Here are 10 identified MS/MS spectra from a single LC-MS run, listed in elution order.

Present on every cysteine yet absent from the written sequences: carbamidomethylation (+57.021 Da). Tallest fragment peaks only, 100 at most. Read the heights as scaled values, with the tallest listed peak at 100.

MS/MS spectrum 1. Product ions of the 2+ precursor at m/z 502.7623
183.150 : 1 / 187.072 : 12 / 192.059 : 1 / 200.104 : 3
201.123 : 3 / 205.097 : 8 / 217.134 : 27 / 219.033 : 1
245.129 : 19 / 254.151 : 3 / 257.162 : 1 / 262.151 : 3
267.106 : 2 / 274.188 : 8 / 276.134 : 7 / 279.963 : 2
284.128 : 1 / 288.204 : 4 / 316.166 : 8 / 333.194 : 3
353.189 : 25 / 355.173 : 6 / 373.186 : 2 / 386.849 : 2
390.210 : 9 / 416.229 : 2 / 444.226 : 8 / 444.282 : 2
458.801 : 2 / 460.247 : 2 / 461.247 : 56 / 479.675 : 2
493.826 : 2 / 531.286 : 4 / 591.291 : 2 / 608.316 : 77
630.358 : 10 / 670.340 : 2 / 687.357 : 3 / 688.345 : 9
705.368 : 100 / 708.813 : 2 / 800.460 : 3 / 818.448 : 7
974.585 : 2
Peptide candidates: {"ADLPFAQSR": "almost certain, 99%"}
Precursor error: +1.3 ppm | Termini: one end was not made by the enzyme
Ions assigned:
262.151  y2
390.210  y3
461.247  y4
608.316  y5
705.368  y6
353.189  y6++
818.448  y7
187.072  b2
373.186  y3-NH3
444.226  y4-NH3
591.291  y5-NH3
687.357  y6-H2O
688.345  y6-NH3
200.104  internal AQ
217.134  internal PF-CO
245.129  internal PF
316.166  internal PFA

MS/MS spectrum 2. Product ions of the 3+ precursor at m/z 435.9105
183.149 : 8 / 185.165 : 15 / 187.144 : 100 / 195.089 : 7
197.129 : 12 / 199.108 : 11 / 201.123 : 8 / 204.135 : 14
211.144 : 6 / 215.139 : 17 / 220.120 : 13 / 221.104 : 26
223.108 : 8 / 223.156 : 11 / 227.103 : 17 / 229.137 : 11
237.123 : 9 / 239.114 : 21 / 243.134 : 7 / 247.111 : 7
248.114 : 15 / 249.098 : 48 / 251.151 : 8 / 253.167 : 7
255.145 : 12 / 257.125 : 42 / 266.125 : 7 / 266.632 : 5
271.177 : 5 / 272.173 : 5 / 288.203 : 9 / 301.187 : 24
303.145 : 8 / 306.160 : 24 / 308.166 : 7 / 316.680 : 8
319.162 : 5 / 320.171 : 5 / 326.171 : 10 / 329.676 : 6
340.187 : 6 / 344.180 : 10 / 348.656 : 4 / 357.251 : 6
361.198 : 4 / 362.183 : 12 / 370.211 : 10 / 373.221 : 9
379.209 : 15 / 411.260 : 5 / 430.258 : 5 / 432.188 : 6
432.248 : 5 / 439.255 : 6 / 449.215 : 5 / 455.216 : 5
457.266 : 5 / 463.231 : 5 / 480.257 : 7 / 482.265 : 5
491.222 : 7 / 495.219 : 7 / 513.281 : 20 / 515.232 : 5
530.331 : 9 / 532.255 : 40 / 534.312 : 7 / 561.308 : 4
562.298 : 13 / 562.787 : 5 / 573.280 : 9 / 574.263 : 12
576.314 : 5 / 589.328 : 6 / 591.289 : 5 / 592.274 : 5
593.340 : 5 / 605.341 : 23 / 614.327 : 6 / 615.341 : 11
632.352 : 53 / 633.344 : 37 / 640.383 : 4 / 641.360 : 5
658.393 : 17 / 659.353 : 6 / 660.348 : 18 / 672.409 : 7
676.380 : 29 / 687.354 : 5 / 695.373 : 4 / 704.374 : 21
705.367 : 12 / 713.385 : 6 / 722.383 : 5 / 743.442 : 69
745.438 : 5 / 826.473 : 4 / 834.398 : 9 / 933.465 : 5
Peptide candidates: {"TLQHIETLITH": "almost certain, 99%"}
Precursor error: +0.6 ppm | Termini: one end was not made by the enzyme
Ions assigned:
257.125  y2
370.211  y3
713.385  y6
826.473  y7
482.265  y8++
215.139  b2
480.257  b4
593.340  b5
722.383  b6
239.114  y2-H2O
695.373  y6-H2O
197.129  b2-H2O
326.171  b3-NH3
463.231  b4-NH3
576.314  b5-NH3
704.374  b6-H2O
187.144  a2
344.180  internal IET
379.209  internal LQH
457.266  internal IETL

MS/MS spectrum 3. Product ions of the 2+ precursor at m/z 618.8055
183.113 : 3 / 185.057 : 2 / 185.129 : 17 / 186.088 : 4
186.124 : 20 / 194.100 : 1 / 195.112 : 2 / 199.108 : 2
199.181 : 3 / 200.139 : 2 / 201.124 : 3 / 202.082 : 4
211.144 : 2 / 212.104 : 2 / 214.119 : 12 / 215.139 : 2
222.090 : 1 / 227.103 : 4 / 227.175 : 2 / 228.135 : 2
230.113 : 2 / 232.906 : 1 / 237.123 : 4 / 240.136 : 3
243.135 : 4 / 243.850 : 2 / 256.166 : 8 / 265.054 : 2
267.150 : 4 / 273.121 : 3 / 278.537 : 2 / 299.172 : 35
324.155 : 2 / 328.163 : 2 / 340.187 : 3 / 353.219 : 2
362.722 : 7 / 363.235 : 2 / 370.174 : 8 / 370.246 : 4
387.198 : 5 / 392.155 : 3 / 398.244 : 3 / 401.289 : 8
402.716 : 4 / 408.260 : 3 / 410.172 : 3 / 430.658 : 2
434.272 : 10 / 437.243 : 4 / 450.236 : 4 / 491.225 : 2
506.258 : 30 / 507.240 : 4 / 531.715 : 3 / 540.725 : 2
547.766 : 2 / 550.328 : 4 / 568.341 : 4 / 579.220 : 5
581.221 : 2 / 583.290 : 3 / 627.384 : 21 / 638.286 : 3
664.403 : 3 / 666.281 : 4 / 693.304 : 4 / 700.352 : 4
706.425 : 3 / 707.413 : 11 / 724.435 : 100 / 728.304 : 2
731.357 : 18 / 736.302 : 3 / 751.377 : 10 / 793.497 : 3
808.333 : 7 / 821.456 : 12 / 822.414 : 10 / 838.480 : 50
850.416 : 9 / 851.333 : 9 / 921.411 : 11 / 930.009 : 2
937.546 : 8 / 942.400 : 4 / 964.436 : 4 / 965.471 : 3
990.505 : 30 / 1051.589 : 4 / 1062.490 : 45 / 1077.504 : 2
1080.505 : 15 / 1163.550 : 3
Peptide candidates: {"AALIDCLAPDR and a sodium ion in place of a proton (+21.982 Da), position not fixed by the fragments": "highly likely, 90%"}
Ions assigned:
387.198  y3
731.357  y6
491.225  y8++
547.766  y9++
583.290  y10++
256.166  b3
506.258  b5
666.281  b6
850.416  b8
1062.490  b10
273.121  y2-NH3
370.174  y3-NH3
851.333  y7-NH3
1077.504  y9-NH3
822.414  a8

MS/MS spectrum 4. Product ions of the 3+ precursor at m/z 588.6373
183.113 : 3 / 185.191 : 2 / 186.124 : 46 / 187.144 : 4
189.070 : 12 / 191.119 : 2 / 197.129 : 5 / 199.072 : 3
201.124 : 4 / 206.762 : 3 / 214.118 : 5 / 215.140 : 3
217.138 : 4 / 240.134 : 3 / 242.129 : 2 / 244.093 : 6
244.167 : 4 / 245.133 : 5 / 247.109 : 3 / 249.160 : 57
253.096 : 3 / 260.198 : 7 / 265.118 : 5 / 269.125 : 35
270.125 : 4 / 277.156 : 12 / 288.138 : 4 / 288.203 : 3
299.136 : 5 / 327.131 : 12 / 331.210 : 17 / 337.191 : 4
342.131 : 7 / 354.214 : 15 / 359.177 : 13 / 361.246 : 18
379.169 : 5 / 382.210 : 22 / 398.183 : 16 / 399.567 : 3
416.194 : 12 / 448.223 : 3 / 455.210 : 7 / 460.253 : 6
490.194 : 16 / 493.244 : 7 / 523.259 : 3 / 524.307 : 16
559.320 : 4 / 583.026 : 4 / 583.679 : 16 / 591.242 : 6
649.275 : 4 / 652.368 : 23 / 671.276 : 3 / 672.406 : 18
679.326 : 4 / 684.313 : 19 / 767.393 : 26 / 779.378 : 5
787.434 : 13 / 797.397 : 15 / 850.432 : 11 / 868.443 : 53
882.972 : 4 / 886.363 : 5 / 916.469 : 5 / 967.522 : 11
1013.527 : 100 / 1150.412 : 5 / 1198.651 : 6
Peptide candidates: {"WTQPGNIVTN[Deamidated]GAYTLK": "almost certain, 99%"}
Precursor error: +0.6 ppm
Ions assigned:
260.198  y2
361.246  y3
524.307  y4
652.368  y6
767.393  y7
868.443  y8
967.522  y9
288.138  b2
416.194  b3
684.313  b6
797.397  b7
850.432  y8-H2O
270.125  b2-H2O
398.183  b3-H2O
244.093  internal N[Deamidated]GA
269.125  internal PGN
382.210  internal PGNI

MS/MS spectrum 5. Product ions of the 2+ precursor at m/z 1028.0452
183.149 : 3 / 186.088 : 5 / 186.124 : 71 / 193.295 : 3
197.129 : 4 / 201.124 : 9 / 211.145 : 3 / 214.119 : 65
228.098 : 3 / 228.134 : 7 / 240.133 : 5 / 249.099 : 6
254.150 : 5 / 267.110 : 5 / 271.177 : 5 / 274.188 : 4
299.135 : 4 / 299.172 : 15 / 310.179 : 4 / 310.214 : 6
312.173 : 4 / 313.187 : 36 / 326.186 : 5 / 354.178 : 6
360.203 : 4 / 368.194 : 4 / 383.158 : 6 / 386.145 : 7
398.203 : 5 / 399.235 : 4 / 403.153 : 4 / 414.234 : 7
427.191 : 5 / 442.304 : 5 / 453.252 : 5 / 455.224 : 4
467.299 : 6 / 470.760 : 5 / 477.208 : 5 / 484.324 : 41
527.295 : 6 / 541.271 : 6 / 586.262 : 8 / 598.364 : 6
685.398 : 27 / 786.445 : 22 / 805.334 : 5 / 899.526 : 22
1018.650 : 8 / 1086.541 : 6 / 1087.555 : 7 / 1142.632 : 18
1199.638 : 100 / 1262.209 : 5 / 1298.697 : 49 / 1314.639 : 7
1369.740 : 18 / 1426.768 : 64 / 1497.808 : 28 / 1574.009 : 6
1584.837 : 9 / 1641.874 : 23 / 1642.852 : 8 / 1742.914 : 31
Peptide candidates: {"NVVTGSAGAVGNELTSNPLVR": "almost certain, 99%"}
Precursor error: +0.1 ppm | Termini: one end was not made by the enzyme
Ions assigned:
274.188  y2
484.324  y4
598.364  y5
685.398  y6
786.445  y7
899.526  y8
1142.632  y10
1199.638  y11
1298.697  y12
1369.740  y13
1426.768  y14
1497.808  y15
1584.837  y16
1641.874  y17
1742.914  y18
214.119  b2
313.187  b3
414.234  b4
467.299  y4-NH3
453.252  b5-H2O
541.271  b6-NH3
186.124  a2
183.149  internal PL-CO
201.124  internal VT
211.145  internal PL
228.134  internal GAV
299.135  internal SNP
299.172  internal AGAV
310.214  internal PLV

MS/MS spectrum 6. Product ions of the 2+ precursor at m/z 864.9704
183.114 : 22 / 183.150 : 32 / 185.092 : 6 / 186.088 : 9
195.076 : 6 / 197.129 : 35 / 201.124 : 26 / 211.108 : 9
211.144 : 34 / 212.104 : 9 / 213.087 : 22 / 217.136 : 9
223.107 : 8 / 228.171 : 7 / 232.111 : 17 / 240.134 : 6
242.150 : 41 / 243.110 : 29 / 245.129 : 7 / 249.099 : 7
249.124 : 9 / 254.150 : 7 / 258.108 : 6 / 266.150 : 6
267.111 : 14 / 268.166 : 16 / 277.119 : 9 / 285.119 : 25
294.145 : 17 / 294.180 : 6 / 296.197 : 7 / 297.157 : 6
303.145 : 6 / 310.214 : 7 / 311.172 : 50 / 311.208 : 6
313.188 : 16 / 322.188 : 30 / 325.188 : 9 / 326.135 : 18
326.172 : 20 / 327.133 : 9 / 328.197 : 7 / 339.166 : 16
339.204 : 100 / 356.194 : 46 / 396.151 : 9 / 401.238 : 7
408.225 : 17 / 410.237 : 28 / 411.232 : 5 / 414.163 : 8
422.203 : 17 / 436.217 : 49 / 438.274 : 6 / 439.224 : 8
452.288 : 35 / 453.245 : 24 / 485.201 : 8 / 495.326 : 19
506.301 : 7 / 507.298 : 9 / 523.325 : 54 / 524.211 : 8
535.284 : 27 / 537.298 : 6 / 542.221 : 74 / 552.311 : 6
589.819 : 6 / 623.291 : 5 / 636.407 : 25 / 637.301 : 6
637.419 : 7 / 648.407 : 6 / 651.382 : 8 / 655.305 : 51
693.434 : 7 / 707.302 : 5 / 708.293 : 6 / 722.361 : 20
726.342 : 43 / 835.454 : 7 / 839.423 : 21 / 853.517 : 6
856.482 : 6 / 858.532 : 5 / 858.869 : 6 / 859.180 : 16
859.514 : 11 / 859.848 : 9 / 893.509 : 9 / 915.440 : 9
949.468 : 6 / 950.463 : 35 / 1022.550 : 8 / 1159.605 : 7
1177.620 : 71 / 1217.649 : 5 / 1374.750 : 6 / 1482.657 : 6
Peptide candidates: {"LGANPVPLQLAIGAEEH": "almost certain, 99%"}
Precursor error: +3.2 ppm | Termini: one end was not made by the enzyme
Ions assigned:
285.119  y2
414.163  y3
485.201  y4
542.221  y5
655.305  y6
726.342  y7
839.423  y8
1177.620  y11
242.150  b3
356.194  b4
453.245  b5
552.311  b6
267.111  y2-H2O
396.151  y3-H2O
524.211  y5-H2O
949.468  y9-H2O
950.463  y9-NH3
1159.605  y11-H2O
339.166  b4-NH3
436.217  b5-NH3
535.284  b6-NH3
328.197  a4
243.110  internal GAN
258.108  internal GAE
294.180  internal PVP
310.214  internal VPL
311.172  internal NPV
313.188  internal QLA
339.204  internal PLQ
408.225  internal NPVP
438.274  internal VPLQ
452.288  internal PLQL
523.325  internal PLQLA
636.407  internal PLQLAI
648.407  internal PVPLQL

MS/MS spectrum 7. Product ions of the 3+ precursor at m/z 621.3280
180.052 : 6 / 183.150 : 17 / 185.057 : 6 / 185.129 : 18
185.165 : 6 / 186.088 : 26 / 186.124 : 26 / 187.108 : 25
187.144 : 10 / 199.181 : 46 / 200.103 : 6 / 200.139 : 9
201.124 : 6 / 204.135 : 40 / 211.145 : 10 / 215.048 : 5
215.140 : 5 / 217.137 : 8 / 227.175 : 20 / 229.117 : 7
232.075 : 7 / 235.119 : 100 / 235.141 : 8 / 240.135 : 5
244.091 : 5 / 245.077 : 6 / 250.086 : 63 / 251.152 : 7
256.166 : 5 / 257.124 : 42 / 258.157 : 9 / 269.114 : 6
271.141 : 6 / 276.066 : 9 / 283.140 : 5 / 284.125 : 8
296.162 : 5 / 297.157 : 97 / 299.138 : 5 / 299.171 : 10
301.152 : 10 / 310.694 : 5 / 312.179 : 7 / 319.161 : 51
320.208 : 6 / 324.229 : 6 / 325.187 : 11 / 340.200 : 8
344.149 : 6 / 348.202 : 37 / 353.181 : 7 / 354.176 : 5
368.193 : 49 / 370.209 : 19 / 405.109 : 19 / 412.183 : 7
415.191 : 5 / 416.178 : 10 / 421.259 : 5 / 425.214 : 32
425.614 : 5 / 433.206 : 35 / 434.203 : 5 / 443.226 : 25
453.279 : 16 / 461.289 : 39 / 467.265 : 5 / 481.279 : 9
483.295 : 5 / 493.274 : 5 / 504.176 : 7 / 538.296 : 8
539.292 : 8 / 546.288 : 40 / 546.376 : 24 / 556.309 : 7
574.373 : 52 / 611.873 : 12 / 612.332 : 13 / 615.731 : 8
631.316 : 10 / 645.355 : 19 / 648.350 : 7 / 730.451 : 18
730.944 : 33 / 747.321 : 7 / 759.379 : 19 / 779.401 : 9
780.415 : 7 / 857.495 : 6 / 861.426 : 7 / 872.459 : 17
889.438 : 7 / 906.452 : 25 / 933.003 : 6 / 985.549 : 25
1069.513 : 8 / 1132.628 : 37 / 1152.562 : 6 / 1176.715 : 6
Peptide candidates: {"LLPHIPADQFPAQALAC": "almost certain, 99%"}
Precursor error: +3.5 ppm | Termini: one end was not made by the enzyme
Ions assigned:
250.086  y2
434.203  y4
227.175  b2
324.229  b3
461.289  b4
574.373  b5
857.495  b8
985.549  b9
493.274  b9++
1132.628  b10
232.075  y2-H2O
199.181  a2
546.376  a5

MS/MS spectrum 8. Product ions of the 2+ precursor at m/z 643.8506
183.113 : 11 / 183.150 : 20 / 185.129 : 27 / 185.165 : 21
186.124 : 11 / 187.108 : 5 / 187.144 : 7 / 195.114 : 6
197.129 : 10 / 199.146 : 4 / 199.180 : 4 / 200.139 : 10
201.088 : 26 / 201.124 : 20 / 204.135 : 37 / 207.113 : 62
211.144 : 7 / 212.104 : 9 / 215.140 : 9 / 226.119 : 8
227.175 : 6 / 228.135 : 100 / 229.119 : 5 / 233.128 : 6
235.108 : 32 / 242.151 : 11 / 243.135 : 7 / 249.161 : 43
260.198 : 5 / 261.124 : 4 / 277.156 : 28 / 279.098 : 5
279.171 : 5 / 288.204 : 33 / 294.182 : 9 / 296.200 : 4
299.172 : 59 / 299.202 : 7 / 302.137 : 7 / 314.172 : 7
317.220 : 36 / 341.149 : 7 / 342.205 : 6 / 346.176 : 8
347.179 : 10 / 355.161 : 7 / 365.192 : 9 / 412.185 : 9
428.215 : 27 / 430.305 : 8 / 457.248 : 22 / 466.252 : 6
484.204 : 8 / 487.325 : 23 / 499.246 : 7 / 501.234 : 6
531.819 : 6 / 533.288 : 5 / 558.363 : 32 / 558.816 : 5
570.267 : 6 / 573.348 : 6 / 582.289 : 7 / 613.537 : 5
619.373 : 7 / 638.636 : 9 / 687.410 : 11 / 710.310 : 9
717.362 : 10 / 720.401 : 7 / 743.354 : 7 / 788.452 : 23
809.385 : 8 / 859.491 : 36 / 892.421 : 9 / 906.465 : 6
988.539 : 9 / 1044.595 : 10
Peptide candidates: {"[Carbamyl]-AIAEATEAGLLGK": "highly likely, 85%", "something unlisted": "less likely, 15%"}
Precursor error: -0.9 ppm
Ions assigned:
204.135  y2
317.220  y3
430.305  y4
487.325  y5
558.363  y6
687.410  y7
788.452  y8
859.491  y9
988.539  y10
228.135  b2
299.172  b3
428.215  b4
499.246  b5
186.124  y2-H2O
187.108  y2-NH3
582.289  b6-H2O
200.139  a2
242.151  internal AGL
302.137  internal EAT
314.172  internal IAE

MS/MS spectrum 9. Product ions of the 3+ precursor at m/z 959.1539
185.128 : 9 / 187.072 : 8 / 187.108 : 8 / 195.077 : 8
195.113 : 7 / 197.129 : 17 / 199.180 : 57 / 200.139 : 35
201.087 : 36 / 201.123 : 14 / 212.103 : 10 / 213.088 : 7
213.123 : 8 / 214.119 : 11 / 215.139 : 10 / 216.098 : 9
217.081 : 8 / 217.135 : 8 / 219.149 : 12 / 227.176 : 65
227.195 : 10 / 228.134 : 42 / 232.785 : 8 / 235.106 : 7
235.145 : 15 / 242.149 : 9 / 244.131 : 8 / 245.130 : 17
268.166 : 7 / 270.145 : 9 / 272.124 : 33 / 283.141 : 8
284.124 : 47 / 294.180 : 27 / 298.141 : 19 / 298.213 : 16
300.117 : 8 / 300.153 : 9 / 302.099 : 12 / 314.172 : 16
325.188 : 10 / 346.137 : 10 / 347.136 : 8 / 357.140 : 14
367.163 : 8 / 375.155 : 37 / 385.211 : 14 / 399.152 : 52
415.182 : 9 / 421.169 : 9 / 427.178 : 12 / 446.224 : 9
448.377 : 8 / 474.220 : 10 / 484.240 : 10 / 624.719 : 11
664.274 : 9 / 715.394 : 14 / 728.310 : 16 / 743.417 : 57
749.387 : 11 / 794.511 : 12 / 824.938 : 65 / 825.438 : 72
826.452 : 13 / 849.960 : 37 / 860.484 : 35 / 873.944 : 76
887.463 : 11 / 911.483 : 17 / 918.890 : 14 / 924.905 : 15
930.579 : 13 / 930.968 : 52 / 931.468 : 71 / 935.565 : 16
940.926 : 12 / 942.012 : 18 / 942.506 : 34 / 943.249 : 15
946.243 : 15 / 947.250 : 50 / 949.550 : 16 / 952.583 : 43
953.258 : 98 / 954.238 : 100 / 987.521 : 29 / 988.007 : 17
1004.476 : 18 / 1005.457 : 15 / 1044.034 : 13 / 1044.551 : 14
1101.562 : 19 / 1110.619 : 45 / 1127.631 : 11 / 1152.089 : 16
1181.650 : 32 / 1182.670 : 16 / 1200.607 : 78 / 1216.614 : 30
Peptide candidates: {"SATDVPAEELPDSEMFLLGRPMLQAR at M+2": "highly likely, 90%"}
Ions assigned:
715.394  y6
824.938  y14++
987.521  y17++
1152.089  y20++
1200.607  y21++
375.155  b4
474.220  b5
911.483  y8-NH3
873.944  y15-NH3++
357.140  b4-H2O
446.224  a5
825.438  y14++ M+1

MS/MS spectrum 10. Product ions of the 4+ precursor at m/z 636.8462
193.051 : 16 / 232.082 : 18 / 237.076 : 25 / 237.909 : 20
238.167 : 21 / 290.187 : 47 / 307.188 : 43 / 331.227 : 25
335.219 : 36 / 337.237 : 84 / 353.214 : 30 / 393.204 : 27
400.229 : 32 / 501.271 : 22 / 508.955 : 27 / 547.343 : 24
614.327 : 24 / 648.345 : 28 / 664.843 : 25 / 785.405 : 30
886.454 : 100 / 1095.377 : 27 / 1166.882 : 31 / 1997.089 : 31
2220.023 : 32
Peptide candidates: {"QILTAEAVEFLTELVTHFTPQR at M+1": "highly likely, 90%"}
Ions assigned:
400.229  y3
501.271  y4
648.345  y5
785.405  y6
393.204  y6++
886.454  y7
614.327  y10++
664.843  y11++

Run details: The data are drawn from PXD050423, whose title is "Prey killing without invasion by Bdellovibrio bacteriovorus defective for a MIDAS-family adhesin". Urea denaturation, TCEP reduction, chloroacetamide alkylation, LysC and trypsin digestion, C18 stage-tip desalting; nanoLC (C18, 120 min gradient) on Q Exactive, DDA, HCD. The sample: organism: Escherichia coli prey with Bdellovibrio bacteriovorus predator; strain: B. bacteriovorus HD100 Δbd0875 on E. coli S17-1; material: empty bdelloplasts enriched by Percoll gradient; genotype: predator deletion of bd0875 (MIDAS adhesin). enzyme=trypsin. Mass spectrometer Q Exactive, fragmentation HCD.